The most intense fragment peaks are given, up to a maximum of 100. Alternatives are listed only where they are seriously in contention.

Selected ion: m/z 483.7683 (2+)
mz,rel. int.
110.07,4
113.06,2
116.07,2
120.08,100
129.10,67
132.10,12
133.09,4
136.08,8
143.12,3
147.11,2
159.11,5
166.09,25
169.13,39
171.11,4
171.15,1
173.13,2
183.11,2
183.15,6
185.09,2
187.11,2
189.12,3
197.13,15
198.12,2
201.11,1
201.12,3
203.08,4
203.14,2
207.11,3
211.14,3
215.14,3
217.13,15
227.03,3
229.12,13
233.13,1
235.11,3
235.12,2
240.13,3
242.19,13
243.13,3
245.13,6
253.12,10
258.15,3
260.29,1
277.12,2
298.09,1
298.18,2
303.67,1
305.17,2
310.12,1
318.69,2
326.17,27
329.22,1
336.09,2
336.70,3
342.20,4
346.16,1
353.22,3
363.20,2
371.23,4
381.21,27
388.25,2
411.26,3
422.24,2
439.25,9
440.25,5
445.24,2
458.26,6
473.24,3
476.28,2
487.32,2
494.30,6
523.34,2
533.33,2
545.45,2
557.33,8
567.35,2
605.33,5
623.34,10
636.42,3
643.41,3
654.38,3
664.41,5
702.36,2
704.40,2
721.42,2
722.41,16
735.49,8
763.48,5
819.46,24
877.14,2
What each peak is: immonium F = 120.08, int. PVE = 326.17, y3 = 381.21, y1 = 166.09, y7 = 819.46, y6 = 722.41, a2 = 217.13, y2 = 253.12, y5 = 623.34, int. PVEI = 439.25, b2 = 245.13, y4 = 494.30, int. EIKS = 458.26, y5-18 = 605.33, int. VEI = 342.20, int. EIK = 371.23, int. PVEIKS = 654.38, b4 = 473.24, y2-18 = 235.11, int. EIK-18 = 353.22, y6-18 = 704.40, y3-18 = 363.20, a4 = 445.24, int. PVEIK = 567.35, y4-18 = 476.28, int. IKS = 329.22
Possible sequences:
  FPVEIKSF (confidence 0.99)
PTMs: none; Precursor error: -0.2 ppm; Explained intensity: 50%; Bonds covered: 7 of 7; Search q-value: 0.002; Organism: Homo sapiens; Measured neutral mass: 965.522 Da; Order taken from the database: none

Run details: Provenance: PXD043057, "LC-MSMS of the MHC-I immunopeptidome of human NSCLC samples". The sample originates from Homo sapiens. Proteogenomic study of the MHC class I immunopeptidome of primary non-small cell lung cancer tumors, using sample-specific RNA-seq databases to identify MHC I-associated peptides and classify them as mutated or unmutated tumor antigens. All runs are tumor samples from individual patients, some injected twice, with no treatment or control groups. Sample details: material: lung tumor tissue; clinical group: non-small cell lung carcinoma; extract: MHC class I immunoprecipitation (W6/32), eluted peptides. No digest: the peptides were measured without adding a protease. The instrument was orbitrap.